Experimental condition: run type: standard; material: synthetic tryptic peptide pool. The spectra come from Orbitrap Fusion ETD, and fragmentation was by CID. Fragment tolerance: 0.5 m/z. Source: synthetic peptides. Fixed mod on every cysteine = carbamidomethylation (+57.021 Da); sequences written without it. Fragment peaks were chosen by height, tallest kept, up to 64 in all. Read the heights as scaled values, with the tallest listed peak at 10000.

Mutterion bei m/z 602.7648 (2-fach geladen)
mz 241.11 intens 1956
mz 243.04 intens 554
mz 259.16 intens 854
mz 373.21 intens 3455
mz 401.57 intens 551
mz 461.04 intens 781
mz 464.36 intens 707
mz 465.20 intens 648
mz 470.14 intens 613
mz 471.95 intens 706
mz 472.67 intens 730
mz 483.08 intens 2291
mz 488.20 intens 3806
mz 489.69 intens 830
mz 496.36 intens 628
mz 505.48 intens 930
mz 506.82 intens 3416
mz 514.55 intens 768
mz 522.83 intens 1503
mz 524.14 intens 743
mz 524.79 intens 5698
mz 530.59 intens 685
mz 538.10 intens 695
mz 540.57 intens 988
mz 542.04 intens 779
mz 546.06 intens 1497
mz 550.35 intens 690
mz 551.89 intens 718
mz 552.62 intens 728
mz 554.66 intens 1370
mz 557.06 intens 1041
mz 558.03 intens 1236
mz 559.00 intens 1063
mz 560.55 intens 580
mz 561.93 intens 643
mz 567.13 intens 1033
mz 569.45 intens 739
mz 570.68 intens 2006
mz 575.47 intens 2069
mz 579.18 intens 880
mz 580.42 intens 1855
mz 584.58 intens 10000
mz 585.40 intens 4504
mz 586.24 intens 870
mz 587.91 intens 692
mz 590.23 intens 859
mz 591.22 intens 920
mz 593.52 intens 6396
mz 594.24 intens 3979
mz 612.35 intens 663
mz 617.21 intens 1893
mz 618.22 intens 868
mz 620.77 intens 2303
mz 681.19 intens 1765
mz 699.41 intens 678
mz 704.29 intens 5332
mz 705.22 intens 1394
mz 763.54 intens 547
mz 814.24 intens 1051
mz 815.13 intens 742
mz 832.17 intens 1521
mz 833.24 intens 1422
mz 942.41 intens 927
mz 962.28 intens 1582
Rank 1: ELEESEDPEK [firm, 99%]
Formula: C49H77N11O24; Mass error: +0.6 ppm; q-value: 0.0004
Ions assigned: 243.04 b2; 259.16 y2-NH3; 373.21 y3; 470.14 y4-H2O; 483.08 b4-H2O; 488.20 y4; 593.52 parent-H2O^2; 617.21 y5; 618.22 y5 13C; 699.41 b6-H2O; 704.29 y6; 705.22 y6 13C; 814.24 b7-H2O; 832.17 b7; 962.28 y8